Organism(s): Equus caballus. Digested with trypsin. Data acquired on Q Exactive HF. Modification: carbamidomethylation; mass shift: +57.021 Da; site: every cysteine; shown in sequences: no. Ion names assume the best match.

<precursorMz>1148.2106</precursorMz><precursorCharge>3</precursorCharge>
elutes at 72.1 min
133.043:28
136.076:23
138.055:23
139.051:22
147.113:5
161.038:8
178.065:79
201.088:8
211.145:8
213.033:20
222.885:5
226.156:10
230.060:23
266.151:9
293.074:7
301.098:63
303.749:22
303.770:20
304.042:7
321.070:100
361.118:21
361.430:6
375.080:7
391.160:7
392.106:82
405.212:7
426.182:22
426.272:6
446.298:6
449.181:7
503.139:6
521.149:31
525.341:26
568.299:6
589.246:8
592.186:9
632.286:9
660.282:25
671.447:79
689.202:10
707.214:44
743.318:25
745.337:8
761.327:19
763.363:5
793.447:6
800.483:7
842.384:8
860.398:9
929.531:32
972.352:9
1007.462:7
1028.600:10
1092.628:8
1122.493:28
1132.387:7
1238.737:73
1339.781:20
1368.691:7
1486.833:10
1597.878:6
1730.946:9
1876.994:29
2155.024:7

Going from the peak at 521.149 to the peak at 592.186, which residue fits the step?
The gap equals 71.037 and corresponds to alanine (A), which has a residue mass of 71.037.

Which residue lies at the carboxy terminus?
Residue: lysine (K).

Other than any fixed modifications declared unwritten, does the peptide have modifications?
No, nothing to report.

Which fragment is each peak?
321.070 = b2; 392.106 = b3; 671.447 = y6; 1238.737 = y11; 707.214 = b6; 929.531 = y8; 521.149 = b4; 1876.994 = y16; 133.043 = a1; 525.341 = int(PKSLV); 660.282 = int(PPACYA); 136.076 = immonium Y; 426.182 = int(PPAC); 361.118 = int(CAE); 1339.781 = y12; 689.202 = b6-H2O; 226.156 = int(PK); 1028.600 = y9; 592.186 = b5; 266.151 = int(PPA); 972.352 = b9; 201.088 = int(AE); 211.145 = int(PL); 589.246 = int(PPACY); 293.074 = a2; 391.160 = int(FDQ); 1368.691 = y24++; 800.483 = y7; 1132.387 = b10; 426.272 = int(PKSL); 503.139 = b4-H2O; 568.299 = int(PLVEE); 1597.878 = y14-NH3; 446.298 = y4; 147.113 = y1

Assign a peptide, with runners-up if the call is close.
CCAEADPPACYATVFDQFTPLVEEPKSLVK [confident, 99%]